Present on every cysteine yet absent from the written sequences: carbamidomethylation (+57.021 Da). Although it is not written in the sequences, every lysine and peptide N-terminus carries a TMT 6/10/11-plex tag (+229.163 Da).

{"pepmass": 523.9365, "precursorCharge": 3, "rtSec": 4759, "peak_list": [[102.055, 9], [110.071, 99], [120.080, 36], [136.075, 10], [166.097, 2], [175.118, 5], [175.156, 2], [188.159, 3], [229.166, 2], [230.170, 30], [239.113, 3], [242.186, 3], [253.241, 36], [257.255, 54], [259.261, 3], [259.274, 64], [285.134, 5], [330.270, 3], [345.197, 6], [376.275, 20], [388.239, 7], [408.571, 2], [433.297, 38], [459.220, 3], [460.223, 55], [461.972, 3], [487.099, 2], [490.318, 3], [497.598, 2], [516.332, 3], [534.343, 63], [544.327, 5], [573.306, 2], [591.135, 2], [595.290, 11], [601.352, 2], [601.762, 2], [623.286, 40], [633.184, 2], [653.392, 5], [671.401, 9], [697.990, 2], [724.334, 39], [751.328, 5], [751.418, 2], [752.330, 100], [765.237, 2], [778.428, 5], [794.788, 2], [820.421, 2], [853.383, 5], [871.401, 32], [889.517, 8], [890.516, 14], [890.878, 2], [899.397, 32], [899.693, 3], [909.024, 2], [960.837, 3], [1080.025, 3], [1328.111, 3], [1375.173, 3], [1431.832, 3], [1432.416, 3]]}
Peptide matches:
  DDYEFHTGK, probability 99%
Molecular formula: C65[13C]8H106N14[15N]2O22 | Calculated mass: 1568.7877 Da | Bonds covered: 8 of 8 | Measured neutral mass: 1568.788 Da | Order taken from the database: none
Assignments: 376.28 [y1 +K] | 433.30 [y2 +G] | 534.34 [y3 +T] | 671.40 [y4 +H] | 345.20 [b1 +D] | 460.22 [b2 +D] | 623.29 [b3 +Y] | 752.33 [b4 +E] | 899.40 [b5 +F] | 516.33 [y3-18] | 653.39 [y4-18] | 595.29 [a3] | 724.33 [a4] | 871.40 [a5] | 239.11 [int(HT)] | 285.13 [int(FH)] | 102.06 [imm E] | 110.07 [imm H] | 120.08 [imm F] | 136.08 [imm Y] | 230.17 [whole tag]

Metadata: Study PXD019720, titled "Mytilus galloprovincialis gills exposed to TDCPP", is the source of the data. The sample originates from Mytilus galloprovincialis. Conditions of this sample: run type: fraction series; material: gills; mixed conditions: control, solvent control (acetone) and TDCPP 10 µg/L at 7 and 28 days; extract: high pH reversed-phase peptide fraction; fraction: fraction 3. The digestion used trypsin. Data acquired on LTQ Orbitrap Elite.